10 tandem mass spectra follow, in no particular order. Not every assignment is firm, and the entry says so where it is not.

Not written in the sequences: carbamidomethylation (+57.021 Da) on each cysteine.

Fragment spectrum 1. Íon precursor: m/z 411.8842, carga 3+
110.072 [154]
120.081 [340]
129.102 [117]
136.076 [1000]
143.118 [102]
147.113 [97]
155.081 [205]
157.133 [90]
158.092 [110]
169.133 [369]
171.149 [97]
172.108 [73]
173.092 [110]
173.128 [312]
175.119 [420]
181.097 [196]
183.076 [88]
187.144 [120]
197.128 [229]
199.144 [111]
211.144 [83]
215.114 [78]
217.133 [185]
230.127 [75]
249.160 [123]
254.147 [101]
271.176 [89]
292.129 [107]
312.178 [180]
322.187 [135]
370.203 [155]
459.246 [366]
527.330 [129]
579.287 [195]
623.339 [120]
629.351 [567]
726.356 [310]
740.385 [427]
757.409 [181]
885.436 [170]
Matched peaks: {"175.119": "y1 +R", "312.178": "y2 +H", "459.246": "y3 +F", "230.127": "y3++", "629.351": "y5 +GI", "757.409": "y6 +Q", "158.092": "y1-NH3", "740.385": "y6-NH3", "183.076": "b2-H2O", "173.092": "a2", "292.129": "int. YQ", "110.072": "imm H", "120.081": "imm F", "136.076": "imm Y"}
Sequences that fit: {"EALYQGIFHR": "99%"}
Theoretical neutral mass: 1232.6302 Da | Error: +0.5 ppm | Bonds covered: 5 of 9

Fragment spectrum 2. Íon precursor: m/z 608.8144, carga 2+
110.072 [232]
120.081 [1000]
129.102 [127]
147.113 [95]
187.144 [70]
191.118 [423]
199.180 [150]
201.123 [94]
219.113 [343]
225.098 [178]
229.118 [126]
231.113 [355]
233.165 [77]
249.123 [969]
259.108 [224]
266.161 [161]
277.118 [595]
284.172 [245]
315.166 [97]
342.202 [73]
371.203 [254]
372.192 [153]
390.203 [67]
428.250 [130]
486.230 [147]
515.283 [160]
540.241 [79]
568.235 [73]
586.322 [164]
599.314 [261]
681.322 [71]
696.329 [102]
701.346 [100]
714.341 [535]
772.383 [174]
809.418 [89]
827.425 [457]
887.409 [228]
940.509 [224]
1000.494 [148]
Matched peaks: {"147.113": "y1 +K", "284.172": "y2 +H", "371.203": "y3 +S", "486.230": "y4 +D", "599.314": "y5 +L", "714.341": "y6 +D", "827.425": "y7 +L", "940.509": "y8 +L", "277.118": "b2 +EF", "390.203": "b3 +L", "129.102": "y1-H2O", "266.161": "y2-H2O", "696.329": "y6-H2O", "809.418": "y7-H2O", "259.108": "b2-H2O", "372.192": "b3-H2O", "249.123": "a2", "201.123": "int. LD-CO", "225.098": "int. SH", "229.118": "int. LD", "342.202": "int. LLD", "110.072": "imm H", "120.081": "imm F"}
Sequences that fit: {"EFLLDLDSHK": "99%"}
Theoretical neutral mass: 1215.6136 Da | Error: +0.6 ppm | Bonds covered: 8 of 9

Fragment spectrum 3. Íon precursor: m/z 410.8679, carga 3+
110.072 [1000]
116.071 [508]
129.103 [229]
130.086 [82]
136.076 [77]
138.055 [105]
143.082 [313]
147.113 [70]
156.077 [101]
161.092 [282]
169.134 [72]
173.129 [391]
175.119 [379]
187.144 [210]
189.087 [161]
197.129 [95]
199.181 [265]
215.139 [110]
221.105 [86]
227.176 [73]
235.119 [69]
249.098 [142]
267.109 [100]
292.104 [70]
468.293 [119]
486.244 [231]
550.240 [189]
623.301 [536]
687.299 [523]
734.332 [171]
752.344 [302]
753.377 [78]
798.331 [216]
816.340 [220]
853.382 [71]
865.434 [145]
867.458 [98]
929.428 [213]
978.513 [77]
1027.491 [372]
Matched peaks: {"175.119": "y1 +R", "550.240": "y4 +NM[Oxidation]N", "687.299": "y5 +H", "816.340": "y6 +E", "929.428": "y7 +I", "189.087": "b2 +ST", "486.244": "y4-CH4SO", "267.109": "y4-NH3++", "623.301": "y5-CH4SO", "752.344": "y6-CH4SO", "798.331": "y6-H2O", "865.434": "y7-CH4SO", "978.513": "y8-CH4SO", "161.092": "a2", "110.072": "imm H"}
Sequences that fit: {"STIIEHNM[Oxidation]NR": "99%"}
Theoretical neutral mass: 1229.5823 Da | Error: -0.3 ppm | Bonds covered: 6 of 9

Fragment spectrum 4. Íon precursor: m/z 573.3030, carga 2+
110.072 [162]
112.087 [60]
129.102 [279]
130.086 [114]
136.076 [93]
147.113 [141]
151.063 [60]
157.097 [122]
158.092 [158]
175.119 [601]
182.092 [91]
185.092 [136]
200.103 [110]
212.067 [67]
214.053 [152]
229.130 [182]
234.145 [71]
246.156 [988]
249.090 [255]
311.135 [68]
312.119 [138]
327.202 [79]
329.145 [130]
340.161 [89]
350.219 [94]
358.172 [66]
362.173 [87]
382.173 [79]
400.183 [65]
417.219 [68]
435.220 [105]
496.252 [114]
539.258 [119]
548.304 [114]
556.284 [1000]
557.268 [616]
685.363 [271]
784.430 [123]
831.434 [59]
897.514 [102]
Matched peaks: {"147.113": "y1 +K", "234.145": "y2 +S", "435.220": "y4 +NS", "548.304": "y5 +L", "685.363": "y6 +H", "784.430": "y7 +V", "897.514": "y8 +L", "249.090": "b2 +TM[Oxidation]", "362.173": "b3 +L", "129.102": "y1-H2O", "130.086": "y1-NH3", "185.092": "b2-CH4SO", "350.219": "int. LVH", "110.072": "imm H"}
Sequences that fit: {"TM[Oxidation]LVHLNSSK": "99%"}
Theoretical neutral mass: 1144.5910 Da | Error: +0.4 ppm | Bonds covered: 7 of 9

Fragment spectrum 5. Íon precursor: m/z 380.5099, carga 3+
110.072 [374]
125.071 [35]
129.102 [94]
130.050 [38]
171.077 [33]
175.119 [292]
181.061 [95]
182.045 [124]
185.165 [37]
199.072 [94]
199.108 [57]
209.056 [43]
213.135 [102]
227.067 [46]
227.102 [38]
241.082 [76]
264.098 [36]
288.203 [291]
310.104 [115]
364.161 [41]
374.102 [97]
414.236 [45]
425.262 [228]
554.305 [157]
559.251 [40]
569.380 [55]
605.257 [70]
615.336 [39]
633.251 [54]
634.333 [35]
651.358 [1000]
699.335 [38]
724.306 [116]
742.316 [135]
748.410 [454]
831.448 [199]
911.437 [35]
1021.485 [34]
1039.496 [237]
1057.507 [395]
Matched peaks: {"175.119": "y1 +R", "288.203": "y2 +I", "425.262": "y3 +H", "213.135": "y3++", "554.305": "y4 +E", "651.358": "y5 +P", "748.410": "y6 +P", "634.333": "y5-NH3", "831.448": "y7-CH4SO", "227.067": "b2-H2O", "374.102": "b3-H2O", "199.108": "int. PE-CO", "227.102": "int. PE", "364.161": "int. PEH", "110.072": "imm H"}
Sequences that fit: {"EDM[Oxidation]PPEHIR": "99%"}
Theoretical neutral mass: 1138.5077 Da | Error: +0.1 ppm | Bonds covered: 6 of 8

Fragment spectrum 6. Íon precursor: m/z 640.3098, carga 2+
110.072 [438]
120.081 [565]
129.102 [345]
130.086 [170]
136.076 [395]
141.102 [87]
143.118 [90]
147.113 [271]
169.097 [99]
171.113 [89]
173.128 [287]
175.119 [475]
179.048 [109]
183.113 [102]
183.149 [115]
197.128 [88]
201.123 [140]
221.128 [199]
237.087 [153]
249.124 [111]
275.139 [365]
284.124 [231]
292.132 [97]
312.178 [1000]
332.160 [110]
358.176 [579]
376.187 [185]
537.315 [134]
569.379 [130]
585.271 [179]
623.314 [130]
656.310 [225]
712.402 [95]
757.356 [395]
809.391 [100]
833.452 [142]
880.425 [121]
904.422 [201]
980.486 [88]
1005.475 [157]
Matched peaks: no assignments
Sequences that fit: no confident match

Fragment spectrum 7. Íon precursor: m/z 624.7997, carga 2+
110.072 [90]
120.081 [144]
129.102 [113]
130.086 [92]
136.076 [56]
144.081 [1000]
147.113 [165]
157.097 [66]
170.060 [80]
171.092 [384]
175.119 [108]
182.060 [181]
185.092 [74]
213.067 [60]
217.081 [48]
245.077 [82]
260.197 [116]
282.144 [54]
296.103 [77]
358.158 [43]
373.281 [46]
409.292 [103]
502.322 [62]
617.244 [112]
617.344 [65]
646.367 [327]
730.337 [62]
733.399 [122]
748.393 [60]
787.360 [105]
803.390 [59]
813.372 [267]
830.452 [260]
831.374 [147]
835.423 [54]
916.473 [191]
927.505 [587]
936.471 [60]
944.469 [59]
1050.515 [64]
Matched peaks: no assignments
Sequences that fit: no peptide assigned

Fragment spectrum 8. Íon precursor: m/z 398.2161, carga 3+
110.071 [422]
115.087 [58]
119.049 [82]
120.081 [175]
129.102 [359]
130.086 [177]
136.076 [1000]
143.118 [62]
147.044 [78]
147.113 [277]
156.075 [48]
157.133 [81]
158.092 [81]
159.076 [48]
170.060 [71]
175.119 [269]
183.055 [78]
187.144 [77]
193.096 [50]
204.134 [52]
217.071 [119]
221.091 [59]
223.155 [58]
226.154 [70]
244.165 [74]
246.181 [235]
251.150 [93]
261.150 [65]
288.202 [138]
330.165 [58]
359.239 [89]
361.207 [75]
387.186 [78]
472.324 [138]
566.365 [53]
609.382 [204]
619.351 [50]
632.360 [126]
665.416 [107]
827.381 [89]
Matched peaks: no assignments
Sequences that fit: none found

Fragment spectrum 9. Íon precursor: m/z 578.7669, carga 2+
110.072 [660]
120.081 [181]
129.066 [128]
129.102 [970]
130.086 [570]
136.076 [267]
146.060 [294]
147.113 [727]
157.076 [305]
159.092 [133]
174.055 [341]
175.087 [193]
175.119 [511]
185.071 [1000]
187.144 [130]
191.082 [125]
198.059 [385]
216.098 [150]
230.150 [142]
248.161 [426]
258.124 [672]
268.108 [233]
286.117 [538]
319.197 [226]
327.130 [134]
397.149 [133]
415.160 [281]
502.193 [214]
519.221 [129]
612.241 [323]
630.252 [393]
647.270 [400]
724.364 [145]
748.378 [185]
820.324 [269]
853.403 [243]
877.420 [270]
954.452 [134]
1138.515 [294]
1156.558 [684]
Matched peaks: no assignments
Sequences that fit: no reliable match

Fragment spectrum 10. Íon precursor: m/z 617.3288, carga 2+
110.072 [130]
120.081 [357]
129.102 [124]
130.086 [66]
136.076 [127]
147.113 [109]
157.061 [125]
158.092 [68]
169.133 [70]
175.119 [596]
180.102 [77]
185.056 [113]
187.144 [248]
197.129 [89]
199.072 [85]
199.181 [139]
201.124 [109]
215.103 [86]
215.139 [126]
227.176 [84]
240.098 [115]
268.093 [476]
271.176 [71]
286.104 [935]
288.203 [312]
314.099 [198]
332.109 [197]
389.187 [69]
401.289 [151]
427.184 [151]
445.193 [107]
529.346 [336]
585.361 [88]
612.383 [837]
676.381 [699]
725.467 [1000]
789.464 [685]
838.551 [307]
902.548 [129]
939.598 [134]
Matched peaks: no assignments
Sequences that fit: unknown

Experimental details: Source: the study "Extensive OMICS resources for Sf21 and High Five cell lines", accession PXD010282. The study covers Spodoptera frugiperda and Trichoplusia ni. The sample was digested using trypsin. The software merged each recognised isotope cluster into one peak at charge 1.